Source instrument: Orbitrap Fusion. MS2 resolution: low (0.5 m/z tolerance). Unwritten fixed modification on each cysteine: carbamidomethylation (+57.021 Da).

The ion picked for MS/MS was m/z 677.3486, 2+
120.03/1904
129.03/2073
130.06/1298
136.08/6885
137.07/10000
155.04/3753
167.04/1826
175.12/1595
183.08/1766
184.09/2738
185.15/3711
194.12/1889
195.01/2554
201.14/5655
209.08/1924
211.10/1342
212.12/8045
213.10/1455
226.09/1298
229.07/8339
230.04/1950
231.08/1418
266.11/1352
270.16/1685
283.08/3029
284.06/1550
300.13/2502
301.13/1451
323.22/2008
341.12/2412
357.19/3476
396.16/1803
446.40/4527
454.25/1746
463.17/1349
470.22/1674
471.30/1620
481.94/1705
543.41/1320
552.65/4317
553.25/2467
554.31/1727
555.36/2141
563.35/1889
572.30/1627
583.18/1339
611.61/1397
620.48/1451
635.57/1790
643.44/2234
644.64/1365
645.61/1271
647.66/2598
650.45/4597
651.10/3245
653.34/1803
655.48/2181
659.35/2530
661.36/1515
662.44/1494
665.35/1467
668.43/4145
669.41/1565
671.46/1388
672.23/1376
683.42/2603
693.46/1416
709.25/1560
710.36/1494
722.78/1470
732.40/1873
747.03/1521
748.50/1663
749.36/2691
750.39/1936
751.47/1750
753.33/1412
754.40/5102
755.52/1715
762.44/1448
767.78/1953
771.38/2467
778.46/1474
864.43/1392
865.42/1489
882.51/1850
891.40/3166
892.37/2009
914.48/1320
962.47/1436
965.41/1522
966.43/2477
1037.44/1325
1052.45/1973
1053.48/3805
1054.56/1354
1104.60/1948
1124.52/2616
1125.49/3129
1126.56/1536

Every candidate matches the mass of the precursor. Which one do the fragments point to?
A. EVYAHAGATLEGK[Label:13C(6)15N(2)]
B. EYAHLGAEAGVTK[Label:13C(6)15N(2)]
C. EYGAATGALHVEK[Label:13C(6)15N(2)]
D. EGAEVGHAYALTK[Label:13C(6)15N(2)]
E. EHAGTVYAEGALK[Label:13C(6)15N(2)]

Candidate A. The b and y ions that match come to 16 for A, 4 for B, 3 for C, 5 for D and 3 for E.

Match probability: 99%
What each peak is: imm Y 136.08, y1-H2O 137.07, y1 155.04, y2-H2O 194.12, a2 201.14, b2-H2O 211.10, y2 212.12, b2 229.07, y3 341.12, y9 2+ 446.40, y4 454.25, b4 463.17, y10 2+ 481.94, y5 555.36, y11 2+ 563.35, y7-H2O 665.35, p-H2O 2+ 668.43, y7 683.42, y8 754.40, y8 isotope 755.52, y9 891.40, y9 isotope 892.37, y10 962.47, b11-H2O 1124.52, y11 1125.49, y11 isotope 1126.56